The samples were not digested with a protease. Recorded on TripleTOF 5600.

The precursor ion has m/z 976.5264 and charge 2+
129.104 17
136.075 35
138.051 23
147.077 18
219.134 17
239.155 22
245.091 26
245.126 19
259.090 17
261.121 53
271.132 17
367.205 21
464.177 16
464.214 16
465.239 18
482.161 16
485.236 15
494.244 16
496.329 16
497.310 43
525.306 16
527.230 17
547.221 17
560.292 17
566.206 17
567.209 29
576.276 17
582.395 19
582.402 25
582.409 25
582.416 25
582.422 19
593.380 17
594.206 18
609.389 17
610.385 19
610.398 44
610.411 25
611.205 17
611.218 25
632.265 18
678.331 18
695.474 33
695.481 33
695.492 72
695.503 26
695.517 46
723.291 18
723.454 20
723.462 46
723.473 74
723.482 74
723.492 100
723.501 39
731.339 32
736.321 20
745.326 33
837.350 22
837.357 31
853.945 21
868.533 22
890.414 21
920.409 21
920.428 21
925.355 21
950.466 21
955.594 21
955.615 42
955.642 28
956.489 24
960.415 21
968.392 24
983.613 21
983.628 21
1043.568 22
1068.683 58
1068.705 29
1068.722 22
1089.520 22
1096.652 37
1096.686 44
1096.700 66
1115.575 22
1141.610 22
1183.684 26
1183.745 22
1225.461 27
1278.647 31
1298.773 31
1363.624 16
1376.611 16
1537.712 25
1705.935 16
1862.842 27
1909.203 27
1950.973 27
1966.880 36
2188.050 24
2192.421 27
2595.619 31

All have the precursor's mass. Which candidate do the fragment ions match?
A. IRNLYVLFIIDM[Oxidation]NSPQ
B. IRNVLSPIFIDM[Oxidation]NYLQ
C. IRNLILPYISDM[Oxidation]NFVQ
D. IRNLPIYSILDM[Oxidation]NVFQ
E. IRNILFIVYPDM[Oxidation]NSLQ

C
Series b and y, matched ions: 2 for A, 1 for B, 9 for C, 4 for D and 4 for E.

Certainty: 99%
Ions assigned:
y1	147.077
b4	497.310
b5	610.398
b6	723.492
b8	983.613
b9	1096.686
b10	1183.745
b11	1298.773
b14++	853.945
y11-CH4SO	1278.647
b3-NH3	367.205
b5-NH3	593.380
a5	582.409
a6	695.492
a8	955.615
a9	1068.705
imm(Y)	136.075